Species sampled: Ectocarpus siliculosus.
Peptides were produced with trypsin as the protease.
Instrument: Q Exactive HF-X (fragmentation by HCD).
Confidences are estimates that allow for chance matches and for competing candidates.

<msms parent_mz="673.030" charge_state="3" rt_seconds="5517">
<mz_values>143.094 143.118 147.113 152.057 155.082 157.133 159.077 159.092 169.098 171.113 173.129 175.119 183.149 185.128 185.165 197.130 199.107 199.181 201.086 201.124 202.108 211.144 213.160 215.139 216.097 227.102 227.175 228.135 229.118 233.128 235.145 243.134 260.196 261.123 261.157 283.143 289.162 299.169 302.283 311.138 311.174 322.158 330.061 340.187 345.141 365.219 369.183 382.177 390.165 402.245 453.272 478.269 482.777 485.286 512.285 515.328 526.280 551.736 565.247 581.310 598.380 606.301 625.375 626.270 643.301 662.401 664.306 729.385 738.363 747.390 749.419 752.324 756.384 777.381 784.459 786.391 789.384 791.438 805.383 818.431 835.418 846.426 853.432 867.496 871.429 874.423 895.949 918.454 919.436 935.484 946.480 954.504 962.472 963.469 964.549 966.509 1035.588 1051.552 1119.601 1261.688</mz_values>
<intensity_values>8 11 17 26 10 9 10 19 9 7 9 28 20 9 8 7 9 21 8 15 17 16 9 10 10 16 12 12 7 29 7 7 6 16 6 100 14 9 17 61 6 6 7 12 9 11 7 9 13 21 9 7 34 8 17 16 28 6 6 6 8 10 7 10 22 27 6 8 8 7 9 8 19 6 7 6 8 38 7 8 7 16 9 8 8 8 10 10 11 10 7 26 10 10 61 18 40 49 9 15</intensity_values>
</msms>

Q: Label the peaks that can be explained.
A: y1 +R at 175.119, y2 +N at 289.162, y3 +I at 402.245, y4 +I at 515.328, y5 +F at 662.401, y6 +E at 791.438, y7 +Y at 954.504, y8 +P at 1051.552, y8 2+ at 526.280, y10 +PL at 1261.688, b3 +AGV at 228.135, b4 +A at 299.169, b7 +SQE at 643.301, b8 +I at 756.384, b9 +P at 853.432, b10 +L at 966.509, b7-NH3 at 626.270, b9-H2O at 835.418, internal-EIP at 340.187, internal-SQE at 345.141, internal-PYE at 390.165, internal-EIPL at 453.272

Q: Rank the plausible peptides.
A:
* AGVASQEIPLPYEFIINR - 0.99

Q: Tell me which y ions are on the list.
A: y1, y2, y3, y4, y5, y6, y7, y8 and y10.

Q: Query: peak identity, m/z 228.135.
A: At m/z 228.135 the ion is b3, which denotes the first 3 residues (AGV), charge 1+.